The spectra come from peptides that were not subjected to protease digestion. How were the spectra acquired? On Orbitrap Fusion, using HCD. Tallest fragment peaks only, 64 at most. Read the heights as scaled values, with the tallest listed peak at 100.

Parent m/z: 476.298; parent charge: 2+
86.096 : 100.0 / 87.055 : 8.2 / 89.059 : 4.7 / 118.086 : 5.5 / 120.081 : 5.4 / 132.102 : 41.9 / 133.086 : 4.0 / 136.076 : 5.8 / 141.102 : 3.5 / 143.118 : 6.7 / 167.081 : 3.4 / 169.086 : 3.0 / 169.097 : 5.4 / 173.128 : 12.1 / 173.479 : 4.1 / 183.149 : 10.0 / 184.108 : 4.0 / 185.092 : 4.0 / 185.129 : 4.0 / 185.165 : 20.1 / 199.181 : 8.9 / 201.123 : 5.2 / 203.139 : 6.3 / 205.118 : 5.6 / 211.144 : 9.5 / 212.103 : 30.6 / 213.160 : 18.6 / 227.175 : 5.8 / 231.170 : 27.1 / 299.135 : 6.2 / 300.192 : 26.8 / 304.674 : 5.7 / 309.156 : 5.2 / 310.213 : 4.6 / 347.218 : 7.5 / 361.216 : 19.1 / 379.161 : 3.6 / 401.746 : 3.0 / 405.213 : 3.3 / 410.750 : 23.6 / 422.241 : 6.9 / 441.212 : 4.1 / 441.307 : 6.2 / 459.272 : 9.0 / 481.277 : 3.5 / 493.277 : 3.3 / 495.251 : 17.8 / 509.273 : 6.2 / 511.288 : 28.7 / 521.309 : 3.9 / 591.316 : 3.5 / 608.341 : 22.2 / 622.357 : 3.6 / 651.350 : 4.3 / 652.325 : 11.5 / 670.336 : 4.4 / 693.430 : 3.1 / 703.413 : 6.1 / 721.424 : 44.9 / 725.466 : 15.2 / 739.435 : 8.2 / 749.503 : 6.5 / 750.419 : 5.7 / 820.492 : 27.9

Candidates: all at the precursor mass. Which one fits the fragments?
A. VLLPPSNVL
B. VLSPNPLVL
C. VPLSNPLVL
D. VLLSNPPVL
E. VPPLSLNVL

The answer is B. Per candidate, the matched b and y ions number 6 for A, 10 for B, 8 for C, 6 for D and 4 for E.

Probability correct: 99%
Annotation: y1 (132.102) | y2 (231.170) | y4 (441.307) | y7 (739.435) | b2 (213.160) | b3 (300.192) | b5 (511.288) | b6 (608.341) | b7 (721.424) | b8 (820.492) | b5-H2O (493.277) | b6-NH3 (591.316) | b7-H2O (703.413) | a2 (185.165) | a7 (693.430) | int SP-H2O (167.081) | int LS-CO (173.128) | int PL-CO (183.149) | int PN-CO (184.108) | int SP (185.092) | int LS (201.123) | int PL (211.144) | int PN (212.103) | int SPN (299.135) | int PNP (309.156) | int PLV (310.213) | int PNPL (422.241) | int PNPLV (521.309) | imm. L/I (86.096) | imm. N (87.055)